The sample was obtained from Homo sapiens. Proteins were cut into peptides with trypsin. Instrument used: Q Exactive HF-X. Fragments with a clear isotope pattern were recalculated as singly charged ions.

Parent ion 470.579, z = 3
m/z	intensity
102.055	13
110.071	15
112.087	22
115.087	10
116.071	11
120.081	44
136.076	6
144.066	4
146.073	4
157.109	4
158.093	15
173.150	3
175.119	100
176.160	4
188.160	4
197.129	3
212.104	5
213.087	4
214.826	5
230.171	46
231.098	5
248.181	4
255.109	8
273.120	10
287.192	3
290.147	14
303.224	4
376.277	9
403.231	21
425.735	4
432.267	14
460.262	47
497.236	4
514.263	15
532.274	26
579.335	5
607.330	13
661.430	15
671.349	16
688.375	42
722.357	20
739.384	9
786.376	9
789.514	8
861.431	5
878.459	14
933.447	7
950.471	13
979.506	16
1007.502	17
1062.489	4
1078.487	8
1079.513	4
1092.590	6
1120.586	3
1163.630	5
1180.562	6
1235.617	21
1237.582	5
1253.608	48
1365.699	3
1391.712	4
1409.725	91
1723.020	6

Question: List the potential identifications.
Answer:
1) (tmt)-TEFDREIDR - almost certain, 99%

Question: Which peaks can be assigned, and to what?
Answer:
- immonium E, 102.055
- immonium R-NH3, 112.087
- immonium F, 120.081
- y1-H2O, 157.109
- y1-NH3, 158.093
- y1, 175.119
- tag ion, 230.171
- y2-NH3, 273.120
- y2, 290.147
- a1, 303.224
- y3, 403.231
- a2, 432.267
- b2, 460.262
- y4-H2O, 514.263
- y4, 532.274
- a3, 579.335
- b3, 607.330
- y5-NH3, 671.349
- y5, 688.375
- b4, 722.357
- y6-NH3, 786.376
- b5-NH3, 861.431
- b5, 878.459
- y7-NH3, 933.447
- y7, 950.471
- a6, 979.506
- b6, 1007.502
- y8-NH3, 1062.489
- y8, 1079.513
- a7, 1092.590
- b7, 1120.586
- b8, 1235.617
- precursor, 1409.725